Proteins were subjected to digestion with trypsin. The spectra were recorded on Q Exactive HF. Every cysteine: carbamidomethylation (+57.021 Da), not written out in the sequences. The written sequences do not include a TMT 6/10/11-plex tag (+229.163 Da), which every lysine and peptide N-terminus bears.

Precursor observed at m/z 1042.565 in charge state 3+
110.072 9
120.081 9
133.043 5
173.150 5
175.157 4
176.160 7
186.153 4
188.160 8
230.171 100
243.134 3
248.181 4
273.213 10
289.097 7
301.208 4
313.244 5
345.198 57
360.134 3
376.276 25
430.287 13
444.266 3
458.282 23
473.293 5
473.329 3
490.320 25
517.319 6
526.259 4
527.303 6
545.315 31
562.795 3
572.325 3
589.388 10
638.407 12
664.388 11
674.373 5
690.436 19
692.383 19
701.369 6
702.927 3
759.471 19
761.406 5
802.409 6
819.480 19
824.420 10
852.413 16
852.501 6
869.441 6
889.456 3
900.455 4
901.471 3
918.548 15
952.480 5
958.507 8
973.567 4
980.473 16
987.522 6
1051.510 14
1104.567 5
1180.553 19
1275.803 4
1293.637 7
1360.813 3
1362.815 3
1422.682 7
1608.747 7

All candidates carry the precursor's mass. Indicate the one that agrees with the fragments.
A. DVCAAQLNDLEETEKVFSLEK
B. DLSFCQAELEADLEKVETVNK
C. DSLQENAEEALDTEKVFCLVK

It's B: DLSFCQAELEADLEKVETVNK. Matched b and y fragment ions: 5 for A, 24 for B and 4 for C.

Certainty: confident
Peak labels:
120.081 → F immonium
133.043 → C(cam) immonium
230.171 → whole tag
243.134 → internal-EL
289.097 → internal-CQ
345.198 → b(1)
360.134 → internal-CQA
376.276 → y(1)
430.287 → a(2)
458.282 → b(2)
473.293 → y(2)-NH3
490.320 → y(2)
517.319 → a(3)
527.303 → b(3)-H2O
545.315 → b(3)
589.388 → y(3)
638.407 → y(7)++
664.388 → a(4)
674.373 → b(4)-H2O
690.436 → y(4)
692.383 → b(4)
702.927 → y(8)++
759.471 → y(9)++
819.480 → y(5)
824.420 → a(5)
852.413 → b(5)
852.501 → y(11)++
918.548 → y(6)
952.480 → a(6)
973.567 → y(13)++
980.473 → b(6)
1051.510 → b(7)
1104.567 → b(15)++
1180.553 → b(8)
1275.803 → y(7)
1293.637 → b(9)
1422.682 → b(10)
1608.747 → b(12)